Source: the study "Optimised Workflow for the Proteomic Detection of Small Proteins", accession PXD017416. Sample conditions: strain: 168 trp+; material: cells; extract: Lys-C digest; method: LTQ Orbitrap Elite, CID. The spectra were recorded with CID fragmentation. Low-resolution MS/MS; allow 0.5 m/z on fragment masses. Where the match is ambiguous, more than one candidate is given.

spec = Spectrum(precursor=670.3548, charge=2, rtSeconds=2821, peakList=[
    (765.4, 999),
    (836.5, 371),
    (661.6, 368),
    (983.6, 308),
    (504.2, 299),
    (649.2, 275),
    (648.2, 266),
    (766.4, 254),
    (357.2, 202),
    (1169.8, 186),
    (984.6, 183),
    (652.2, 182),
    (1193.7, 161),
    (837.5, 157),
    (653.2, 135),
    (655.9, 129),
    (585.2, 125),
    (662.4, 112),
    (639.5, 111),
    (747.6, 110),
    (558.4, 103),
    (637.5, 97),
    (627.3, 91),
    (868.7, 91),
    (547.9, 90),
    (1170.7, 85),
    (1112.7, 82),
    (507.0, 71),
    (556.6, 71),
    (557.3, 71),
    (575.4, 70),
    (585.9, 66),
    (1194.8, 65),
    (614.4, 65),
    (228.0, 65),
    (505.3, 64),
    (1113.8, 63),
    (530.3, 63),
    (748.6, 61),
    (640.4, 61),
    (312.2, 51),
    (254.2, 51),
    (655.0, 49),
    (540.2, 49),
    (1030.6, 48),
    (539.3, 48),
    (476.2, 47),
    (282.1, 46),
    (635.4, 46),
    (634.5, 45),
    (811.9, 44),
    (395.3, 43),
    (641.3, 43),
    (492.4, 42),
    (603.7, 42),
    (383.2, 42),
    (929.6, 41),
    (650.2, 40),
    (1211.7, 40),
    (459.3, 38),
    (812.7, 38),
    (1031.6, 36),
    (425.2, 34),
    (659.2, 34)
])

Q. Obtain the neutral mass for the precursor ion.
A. Neutral mass: 1338.695 Da; formula: (m/z − 1.00728) × 2.

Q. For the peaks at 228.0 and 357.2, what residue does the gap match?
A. Difference 129.2, in line with glutamate (E) (residue mass 129.0).

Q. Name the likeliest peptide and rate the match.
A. [+57.0215]-LGEFAPTRTYK
Posterior probability: 85%
Other candidates: something else, 15%

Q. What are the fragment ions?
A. 228.0 b2, 357.2 b3, 476.2 a4, 492.4 y8++, 504.2 b4, 505.3 b4 isotope, 547.9 y9-H2O++, 557.3 b5-H2O, 575.4 b5, 661.6 p-H2O++, 765.4 y6, 766.4 y6 isotope, 836.5 y7, 837.5 y7 isotope, 929.6 b8, 983.6 y8, 984.6 y8 isotope, 1030.6 b9, 1031.6 b9 isotope, 1112.7 y9, 1113.8 y9 isotope, 1169.8 y10, 1170.7 y10 isotope, 1193.7 b10, 1194.8 b10 isotope

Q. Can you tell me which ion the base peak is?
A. m/z 765.4 corresponds to y6, i.e. the last 6 residues (PTRTYK), charge 1+.

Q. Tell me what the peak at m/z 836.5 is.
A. The peak at m/z 836.5 belongs to y7, i.e. the last 7 residues (APTRTYK), charge 1+.

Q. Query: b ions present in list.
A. b2, b3, b4, b5, b8, b9 and b10.